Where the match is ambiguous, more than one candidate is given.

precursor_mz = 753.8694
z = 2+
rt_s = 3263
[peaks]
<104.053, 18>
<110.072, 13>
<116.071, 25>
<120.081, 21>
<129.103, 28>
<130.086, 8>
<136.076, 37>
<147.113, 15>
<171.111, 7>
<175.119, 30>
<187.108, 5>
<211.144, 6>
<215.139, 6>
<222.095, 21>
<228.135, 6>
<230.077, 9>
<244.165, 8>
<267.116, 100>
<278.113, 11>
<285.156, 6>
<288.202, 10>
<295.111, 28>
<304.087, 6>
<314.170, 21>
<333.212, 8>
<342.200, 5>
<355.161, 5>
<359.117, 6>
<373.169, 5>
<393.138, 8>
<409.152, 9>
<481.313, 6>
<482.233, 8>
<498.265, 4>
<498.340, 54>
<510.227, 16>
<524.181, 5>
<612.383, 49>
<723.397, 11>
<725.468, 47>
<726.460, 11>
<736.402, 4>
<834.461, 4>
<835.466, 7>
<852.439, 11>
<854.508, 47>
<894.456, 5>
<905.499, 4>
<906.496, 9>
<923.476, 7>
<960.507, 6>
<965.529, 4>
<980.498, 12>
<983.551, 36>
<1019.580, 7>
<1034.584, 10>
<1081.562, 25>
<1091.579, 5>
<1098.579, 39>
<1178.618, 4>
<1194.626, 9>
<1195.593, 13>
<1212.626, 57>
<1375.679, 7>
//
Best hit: MYNDEELNPILR
Chance of being right: 0.99
Calculated mass: 1505.7184 Da
Error: +3.9 ppm
Explained intensity: 62%
Bonds covered: 10 of 11
Measured neutral mass: 1505.724 Da
Order not shown by the fragments: P9-I10
Peak assignments: 104.053: imm(M) | 136.076: imm(Y) | 175.119: y1 | 211.144: PI internal | 228.135: LN internal | 230.077: ND internal | 267.116: a2 | 278.113: YN internal | 288.202: y2 | 295.111: b2 | 359.117: NDE internal | 393.138: YND internal | 409.152: b3 | 481.313: y4-NH3 | 498.340: y4 | 524.181: b4 | 612.383: y5 | 725.468: y6 | 854.508: y7 | 983.551: y8 | 1098.579: y9 | 1195.593: y10-NH3 | 1212.626: y10 | 1375.679: y11

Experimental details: The sample was sourced from Maribacter sp. MAR_2009_72. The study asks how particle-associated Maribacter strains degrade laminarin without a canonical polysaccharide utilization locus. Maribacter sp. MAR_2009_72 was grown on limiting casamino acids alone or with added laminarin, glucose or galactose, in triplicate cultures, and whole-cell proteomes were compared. The protease here was trypsin. Mass spectrometer Q Exactive HF, fragmentation HCD.